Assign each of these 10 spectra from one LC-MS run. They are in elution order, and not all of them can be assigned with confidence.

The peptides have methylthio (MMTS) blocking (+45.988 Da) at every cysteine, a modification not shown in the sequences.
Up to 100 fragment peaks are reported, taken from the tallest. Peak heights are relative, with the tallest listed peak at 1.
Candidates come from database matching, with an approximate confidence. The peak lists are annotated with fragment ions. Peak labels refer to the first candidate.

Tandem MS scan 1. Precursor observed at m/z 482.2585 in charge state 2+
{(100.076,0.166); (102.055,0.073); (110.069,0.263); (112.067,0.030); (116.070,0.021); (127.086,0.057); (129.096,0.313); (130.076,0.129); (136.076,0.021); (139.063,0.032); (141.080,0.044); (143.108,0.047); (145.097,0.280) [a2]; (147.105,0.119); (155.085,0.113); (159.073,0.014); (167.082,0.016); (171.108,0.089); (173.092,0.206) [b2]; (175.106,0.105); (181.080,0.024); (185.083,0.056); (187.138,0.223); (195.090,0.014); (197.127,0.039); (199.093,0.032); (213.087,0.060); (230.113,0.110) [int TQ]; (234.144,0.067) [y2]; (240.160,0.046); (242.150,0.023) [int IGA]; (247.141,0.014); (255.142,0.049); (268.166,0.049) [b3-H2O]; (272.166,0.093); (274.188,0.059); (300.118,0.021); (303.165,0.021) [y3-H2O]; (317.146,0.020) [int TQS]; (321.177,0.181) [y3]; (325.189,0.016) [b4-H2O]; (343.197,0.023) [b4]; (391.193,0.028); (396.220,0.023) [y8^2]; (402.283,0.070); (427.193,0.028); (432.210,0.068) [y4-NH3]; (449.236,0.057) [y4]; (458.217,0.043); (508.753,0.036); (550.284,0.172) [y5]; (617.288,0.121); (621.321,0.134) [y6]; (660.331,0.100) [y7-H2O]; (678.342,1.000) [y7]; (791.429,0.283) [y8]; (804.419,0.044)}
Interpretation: ATIGATQSSK
Confidence: 99%
Explained intensity: 51%
Cleavages seen: 7 of 9

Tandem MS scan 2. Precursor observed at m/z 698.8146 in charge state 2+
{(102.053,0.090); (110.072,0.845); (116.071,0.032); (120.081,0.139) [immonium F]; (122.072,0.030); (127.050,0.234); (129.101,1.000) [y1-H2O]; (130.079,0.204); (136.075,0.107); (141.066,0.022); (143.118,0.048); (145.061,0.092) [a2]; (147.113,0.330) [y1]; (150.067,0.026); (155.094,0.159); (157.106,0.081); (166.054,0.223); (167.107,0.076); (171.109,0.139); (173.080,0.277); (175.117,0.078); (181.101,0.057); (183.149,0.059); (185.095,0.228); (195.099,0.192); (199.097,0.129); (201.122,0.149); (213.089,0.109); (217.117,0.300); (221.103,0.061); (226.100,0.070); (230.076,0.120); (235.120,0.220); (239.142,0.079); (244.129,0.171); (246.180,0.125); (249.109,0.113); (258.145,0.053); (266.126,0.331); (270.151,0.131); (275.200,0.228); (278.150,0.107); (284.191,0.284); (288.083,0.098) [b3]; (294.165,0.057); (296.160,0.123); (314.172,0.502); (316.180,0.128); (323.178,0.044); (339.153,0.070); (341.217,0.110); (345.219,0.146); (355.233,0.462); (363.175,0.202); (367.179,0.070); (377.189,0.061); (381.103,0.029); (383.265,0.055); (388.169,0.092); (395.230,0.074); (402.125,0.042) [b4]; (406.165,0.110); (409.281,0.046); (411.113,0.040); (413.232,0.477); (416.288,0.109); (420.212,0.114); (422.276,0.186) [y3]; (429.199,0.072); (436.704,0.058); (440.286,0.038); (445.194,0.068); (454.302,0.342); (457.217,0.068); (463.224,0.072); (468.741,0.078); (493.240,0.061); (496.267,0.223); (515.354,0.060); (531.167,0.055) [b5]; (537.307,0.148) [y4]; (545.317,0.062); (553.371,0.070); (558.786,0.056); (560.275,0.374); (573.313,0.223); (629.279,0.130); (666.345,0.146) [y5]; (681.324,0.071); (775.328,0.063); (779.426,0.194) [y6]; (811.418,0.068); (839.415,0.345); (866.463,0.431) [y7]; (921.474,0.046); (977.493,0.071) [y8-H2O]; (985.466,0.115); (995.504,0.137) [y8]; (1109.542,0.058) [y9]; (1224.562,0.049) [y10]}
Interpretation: GDDNESLEDFKK
Confidence: 90%
Explained intensity: 21%
Cleavages seen: 9 of 11
Protein match: Periplasmic nitrate reductase (napA, A8FLJ3)
Protein positions: 384-395
Taxon: Campylobacter jejuni

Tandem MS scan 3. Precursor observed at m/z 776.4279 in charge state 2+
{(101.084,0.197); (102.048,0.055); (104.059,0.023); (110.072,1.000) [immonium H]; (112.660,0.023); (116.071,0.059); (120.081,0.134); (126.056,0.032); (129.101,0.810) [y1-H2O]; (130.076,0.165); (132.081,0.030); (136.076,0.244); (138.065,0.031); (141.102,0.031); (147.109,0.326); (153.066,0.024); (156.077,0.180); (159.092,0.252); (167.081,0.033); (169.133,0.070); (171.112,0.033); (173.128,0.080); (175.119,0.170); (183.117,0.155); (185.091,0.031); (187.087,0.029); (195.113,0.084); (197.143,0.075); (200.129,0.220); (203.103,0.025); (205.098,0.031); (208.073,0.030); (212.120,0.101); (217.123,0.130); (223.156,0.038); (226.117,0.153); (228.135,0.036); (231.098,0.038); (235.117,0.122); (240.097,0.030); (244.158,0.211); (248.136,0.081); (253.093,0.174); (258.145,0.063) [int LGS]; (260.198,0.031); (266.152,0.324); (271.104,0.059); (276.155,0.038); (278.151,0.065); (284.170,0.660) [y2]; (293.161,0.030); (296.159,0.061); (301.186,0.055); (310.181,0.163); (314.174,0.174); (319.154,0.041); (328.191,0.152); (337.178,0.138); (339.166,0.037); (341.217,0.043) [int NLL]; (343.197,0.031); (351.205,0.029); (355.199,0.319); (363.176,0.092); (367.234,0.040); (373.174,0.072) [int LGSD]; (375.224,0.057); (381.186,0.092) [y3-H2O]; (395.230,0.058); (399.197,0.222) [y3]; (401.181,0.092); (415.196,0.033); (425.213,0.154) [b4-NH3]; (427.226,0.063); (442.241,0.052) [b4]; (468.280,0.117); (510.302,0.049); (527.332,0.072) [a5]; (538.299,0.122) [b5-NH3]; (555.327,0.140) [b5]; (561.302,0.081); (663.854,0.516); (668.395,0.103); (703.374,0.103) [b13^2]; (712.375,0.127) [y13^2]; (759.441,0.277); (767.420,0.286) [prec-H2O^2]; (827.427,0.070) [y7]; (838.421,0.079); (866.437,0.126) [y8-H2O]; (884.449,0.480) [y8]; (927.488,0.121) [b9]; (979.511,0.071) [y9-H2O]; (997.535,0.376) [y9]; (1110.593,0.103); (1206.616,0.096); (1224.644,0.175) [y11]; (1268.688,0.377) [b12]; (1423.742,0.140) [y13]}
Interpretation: KAQNLLGSDLIDHK
Confidence: 99%
Explained intensity: 44%
Cleavages seen: 10 of 13

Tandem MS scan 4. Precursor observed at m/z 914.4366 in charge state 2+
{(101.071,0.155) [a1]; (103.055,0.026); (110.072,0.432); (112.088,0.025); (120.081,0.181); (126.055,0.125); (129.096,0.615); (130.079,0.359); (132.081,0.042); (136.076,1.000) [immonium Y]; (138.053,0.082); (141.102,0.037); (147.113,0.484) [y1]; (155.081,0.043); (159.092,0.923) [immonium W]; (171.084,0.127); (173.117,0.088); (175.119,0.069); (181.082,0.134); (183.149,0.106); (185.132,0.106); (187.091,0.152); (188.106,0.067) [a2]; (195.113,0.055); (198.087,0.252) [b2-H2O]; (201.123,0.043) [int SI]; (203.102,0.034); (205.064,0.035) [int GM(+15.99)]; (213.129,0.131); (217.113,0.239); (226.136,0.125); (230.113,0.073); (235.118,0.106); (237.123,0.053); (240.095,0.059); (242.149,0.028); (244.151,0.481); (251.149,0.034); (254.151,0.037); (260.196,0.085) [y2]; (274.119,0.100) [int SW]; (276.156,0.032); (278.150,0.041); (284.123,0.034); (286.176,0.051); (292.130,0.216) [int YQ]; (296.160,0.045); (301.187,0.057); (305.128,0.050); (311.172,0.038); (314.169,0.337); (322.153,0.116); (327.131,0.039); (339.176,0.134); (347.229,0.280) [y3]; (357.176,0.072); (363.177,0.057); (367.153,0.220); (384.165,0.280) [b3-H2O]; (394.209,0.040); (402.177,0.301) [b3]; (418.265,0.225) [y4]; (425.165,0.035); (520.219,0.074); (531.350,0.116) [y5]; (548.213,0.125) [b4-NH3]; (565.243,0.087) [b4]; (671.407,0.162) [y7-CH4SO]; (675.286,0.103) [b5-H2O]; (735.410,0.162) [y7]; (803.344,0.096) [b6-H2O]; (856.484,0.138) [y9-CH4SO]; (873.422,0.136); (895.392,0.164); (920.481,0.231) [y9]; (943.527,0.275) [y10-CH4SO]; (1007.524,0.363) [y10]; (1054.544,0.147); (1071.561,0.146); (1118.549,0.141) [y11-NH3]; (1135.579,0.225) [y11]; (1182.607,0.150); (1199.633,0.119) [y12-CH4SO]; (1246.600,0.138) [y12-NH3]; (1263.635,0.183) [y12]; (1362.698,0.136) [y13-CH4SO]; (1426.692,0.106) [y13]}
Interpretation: QSWYQQSGQGM(+15.99)LASIK
Confidence: 99%
Explained intensity: 53%
Cleavages seen: 11 of 15
Protein match: Tungstate-binding protein TupA (tupA, Q0P885)
Protein positions: 157-172
Taxon: Campylobacter jejuni

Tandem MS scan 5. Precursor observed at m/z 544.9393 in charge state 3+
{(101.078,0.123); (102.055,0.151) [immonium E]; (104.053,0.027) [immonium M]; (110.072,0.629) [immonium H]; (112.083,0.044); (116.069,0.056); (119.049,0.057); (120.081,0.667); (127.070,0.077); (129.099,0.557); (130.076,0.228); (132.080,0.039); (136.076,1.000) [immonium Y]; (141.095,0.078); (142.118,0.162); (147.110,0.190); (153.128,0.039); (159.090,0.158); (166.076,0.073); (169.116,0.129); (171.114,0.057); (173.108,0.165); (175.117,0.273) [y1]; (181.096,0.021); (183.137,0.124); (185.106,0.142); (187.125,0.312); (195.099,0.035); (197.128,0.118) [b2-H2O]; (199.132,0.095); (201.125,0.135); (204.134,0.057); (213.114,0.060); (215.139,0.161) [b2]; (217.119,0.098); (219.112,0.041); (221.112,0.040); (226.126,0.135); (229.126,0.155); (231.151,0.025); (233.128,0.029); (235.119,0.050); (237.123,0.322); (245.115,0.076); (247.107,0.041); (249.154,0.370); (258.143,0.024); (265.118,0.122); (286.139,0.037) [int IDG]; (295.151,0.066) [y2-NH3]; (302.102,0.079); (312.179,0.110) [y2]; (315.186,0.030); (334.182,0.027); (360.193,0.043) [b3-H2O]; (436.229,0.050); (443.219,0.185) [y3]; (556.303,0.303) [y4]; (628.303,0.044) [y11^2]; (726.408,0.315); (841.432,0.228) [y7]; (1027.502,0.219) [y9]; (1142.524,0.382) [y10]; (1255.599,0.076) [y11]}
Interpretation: ITYIDGEEGVLMHR
Confidence: 99%
Explained intensity: 41%
Cleavages seen: 9 of 13

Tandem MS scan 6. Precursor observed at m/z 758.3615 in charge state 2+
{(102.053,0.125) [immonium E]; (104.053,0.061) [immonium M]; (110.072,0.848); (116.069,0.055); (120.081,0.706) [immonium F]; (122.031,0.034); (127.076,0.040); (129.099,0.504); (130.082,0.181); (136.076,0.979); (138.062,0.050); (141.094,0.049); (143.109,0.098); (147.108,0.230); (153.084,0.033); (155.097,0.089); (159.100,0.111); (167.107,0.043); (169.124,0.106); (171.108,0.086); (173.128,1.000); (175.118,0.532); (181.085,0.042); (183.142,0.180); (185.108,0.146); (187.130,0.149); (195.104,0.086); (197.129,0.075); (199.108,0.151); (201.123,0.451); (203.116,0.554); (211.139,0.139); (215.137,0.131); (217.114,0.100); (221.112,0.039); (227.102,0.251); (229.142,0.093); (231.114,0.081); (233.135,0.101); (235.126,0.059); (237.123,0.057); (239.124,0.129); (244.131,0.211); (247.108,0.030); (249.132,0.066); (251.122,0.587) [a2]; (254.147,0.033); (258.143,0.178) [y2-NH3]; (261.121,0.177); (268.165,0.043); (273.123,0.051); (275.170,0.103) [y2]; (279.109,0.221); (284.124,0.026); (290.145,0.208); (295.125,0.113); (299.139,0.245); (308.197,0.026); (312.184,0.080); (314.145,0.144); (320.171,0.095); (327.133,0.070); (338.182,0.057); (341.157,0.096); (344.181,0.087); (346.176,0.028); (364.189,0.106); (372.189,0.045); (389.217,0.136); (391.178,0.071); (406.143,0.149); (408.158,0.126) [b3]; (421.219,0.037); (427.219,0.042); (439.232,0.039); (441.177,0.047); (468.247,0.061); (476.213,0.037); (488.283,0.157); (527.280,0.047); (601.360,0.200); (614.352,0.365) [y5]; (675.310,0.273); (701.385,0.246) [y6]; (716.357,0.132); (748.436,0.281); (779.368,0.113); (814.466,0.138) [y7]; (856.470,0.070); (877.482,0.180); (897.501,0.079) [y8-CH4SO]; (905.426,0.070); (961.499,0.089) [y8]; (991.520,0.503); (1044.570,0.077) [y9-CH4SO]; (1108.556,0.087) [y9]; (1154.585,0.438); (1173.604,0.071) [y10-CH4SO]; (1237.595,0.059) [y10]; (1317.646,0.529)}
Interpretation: FMEFM(+15.99)LSPEIQK
Confidence: 99%
Explained intensity: 18%
Cleavages seen: 7 of 11

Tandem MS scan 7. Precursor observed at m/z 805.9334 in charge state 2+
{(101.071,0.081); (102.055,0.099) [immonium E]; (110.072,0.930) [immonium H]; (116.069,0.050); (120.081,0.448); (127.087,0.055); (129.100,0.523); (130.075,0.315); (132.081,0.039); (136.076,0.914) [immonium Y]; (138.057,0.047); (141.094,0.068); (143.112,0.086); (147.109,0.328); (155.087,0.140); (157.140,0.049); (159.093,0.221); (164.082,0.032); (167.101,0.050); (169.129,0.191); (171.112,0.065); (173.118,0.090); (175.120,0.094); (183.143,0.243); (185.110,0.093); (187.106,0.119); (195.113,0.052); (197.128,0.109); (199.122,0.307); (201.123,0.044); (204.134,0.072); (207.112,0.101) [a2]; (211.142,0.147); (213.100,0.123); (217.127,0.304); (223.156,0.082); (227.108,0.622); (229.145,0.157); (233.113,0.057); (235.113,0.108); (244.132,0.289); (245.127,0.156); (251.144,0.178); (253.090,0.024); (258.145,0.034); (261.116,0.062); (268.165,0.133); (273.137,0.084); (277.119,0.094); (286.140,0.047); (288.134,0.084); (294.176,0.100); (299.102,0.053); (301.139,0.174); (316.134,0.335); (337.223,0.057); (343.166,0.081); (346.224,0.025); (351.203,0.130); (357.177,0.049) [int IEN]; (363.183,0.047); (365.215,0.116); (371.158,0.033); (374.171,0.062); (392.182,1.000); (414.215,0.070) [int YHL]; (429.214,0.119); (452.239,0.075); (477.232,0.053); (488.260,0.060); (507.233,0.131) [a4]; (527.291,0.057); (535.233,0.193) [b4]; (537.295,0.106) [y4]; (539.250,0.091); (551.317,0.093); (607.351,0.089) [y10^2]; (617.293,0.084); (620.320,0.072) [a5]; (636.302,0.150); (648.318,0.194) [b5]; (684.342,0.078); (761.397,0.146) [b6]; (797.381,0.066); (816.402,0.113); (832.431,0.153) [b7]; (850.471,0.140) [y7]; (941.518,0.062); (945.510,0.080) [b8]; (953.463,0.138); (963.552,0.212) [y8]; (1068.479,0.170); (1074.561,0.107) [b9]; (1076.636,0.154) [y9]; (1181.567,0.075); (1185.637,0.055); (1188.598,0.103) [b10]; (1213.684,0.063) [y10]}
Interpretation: AYYHLLAIENYLK
Confidence: 50%
Alternative assignments: AYYHILAIENYLK - 50%

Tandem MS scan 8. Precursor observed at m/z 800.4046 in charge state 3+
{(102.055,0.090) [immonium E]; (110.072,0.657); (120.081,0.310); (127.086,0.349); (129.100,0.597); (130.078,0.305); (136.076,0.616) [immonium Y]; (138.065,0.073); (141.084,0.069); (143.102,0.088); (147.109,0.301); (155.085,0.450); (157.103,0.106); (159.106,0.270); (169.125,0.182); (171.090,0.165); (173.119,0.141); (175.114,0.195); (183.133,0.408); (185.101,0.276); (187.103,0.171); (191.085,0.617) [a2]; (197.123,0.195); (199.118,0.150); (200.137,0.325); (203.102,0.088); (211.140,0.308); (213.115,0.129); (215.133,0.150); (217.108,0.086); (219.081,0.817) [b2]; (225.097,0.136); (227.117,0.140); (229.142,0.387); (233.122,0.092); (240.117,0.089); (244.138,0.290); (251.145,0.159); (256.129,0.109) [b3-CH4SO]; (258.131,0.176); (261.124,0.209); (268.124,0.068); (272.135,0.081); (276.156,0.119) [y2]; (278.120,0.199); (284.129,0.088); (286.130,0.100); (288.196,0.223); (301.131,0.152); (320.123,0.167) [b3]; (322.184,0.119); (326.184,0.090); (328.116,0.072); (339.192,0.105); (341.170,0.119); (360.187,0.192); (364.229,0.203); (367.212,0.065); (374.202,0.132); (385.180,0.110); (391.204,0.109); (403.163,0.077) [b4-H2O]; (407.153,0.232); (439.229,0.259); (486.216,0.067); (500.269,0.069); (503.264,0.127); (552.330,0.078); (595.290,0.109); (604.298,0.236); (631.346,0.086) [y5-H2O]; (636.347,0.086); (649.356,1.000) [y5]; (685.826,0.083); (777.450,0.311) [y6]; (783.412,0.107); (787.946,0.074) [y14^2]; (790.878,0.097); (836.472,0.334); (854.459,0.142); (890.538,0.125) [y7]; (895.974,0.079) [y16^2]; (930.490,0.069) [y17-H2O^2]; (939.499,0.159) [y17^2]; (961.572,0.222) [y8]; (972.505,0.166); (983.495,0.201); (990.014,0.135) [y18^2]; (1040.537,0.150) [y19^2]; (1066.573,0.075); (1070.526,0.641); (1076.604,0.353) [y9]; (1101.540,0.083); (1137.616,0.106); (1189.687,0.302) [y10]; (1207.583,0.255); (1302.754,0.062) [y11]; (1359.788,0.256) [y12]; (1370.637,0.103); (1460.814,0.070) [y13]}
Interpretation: M(+15.99)ATTTSTDNTGLLDALKPLYEK
Confidence: 99%
Explained intensity: 30%
Cleavages seen: 16 of 21
Protein match: Tungstate-binding protein TupA (tupA, Q0P885)
Protein positions: 22-43
Taxon: Campylobacter jejuni
Likely co-fragmented peptide: NLYHSEAFSINFR (2+, m/z 799.39): y5 636.347, y6 783.412, y8 983.495, y9 1070.526, y10 1207.583

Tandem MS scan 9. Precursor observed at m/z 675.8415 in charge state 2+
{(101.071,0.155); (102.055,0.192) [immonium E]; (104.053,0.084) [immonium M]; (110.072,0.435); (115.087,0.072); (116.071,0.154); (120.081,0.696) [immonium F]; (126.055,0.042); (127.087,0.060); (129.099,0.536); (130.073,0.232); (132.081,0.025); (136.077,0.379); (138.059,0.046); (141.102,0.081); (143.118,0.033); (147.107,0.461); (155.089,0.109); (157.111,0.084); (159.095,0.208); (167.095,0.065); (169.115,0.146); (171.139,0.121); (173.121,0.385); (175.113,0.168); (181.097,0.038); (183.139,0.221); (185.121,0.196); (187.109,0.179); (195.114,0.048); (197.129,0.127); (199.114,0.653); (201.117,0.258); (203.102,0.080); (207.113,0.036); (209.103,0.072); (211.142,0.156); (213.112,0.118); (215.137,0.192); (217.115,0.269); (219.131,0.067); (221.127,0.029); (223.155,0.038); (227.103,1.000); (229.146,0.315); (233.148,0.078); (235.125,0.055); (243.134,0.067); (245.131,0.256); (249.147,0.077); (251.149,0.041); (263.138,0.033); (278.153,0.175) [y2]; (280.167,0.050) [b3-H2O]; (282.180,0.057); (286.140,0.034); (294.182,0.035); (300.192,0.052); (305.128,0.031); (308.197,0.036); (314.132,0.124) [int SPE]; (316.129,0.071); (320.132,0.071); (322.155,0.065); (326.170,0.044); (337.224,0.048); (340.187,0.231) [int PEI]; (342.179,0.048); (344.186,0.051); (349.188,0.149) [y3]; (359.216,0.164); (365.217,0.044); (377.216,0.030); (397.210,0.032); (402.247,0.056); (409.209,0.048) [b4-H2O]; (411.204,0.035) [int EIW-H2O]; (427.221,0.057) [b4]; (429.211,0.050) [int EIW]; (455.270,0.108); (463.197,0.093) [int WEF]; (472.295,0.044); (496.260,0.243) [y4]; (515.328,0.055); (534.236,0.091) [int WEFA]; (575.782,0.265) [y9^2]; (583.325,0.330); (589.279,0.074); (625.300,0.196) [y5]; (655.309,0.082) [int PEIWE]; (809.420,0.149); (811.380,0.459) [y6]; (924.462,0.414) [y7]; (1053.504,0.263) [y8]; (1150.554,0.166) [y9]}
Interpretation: ISPEIWEFAMK
Confidence: 99%
Explained intensity: 29%
Cleavages seen: 8 of 10
Protein match: Ornithine carbamoyltransferase (arcB, A8FM43)
Protein positions: 182-192
Taxon: Campylobacter jejuni

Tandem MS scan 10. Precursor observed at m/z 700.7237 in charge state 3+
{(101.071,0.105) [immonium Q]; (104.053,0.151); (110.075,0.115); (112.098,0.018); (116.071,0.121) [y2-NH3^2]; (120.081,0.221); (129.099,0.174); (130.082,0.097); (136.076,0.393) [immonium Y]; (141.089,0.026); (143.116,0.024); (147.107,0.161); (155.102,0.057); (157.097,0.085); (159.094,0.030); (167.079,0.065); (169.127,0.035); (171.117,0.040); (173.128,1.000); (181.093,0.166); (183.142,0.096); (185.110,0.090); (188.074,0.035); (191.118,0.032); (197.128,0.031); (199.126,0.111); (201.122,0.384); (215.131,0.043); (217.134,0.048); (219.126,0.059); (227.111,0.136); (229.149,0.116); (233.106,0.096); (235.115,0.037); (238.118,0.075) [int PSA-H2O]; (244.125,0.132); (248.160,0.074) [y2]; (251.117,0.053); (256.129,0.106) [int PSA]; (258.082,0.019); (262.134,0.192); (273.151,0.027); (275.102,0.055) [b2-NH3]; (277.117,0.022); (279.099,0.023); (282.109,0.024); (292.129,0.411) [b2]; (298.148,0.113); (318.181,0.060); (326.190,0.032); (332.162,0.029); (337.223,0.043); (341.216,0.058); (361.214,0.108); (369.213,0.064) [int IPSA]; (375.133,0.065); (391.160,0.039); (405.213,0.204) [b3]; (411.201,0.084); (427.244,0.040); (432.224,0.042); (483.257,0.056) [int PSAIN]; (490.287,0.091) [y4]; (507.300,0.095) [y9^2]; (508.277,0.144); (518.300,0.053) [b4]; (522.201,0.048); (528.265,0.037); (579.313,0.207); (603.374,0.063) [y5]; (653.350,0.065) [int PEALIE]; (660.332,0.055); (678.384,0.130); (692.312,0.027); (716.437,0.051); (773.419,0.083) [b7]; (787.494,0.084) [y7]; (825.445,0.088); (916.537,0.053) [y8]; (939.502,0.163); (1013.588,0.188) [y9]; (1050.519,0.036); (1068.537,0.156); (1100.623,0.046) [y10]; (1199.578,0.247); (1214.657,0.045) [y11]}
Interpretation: YQIIPSAINSPEALIEITK
Confidence: 99%
Explained intensity: 28%
Cleavages seen: 12 of 18
Likely co-fragmented peptide: TVMENFVAFVDK (2+, m/z 700.35): b2 201.122, b3 332.162, y4 508.277, y5 579.313, y6 678.384, y9 1068.537, y10 1199.578

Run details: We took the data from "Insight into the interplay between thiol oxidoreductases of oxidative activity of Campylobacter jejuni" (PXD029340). The sample was sourced from Campylobacter jejuni subsp. jejuni 81116. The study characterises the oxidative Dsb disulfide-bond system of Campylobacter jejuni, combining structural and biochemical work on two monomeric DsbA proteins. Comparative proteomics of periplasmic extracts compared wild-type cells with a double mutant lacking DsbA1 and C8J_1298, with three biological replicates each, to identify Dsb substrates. Recorded for this sample: strain: 81116; genome: CP000814; material: cells; extract: periplasmic proteins (osmotic shock, TCA precipitation); medium: BHI with 5% fetal bovine serum; time: 16-18 h; setting: microaerobic, 37 °C. Digestion protease: trypsin. Instrument | Q Exactive.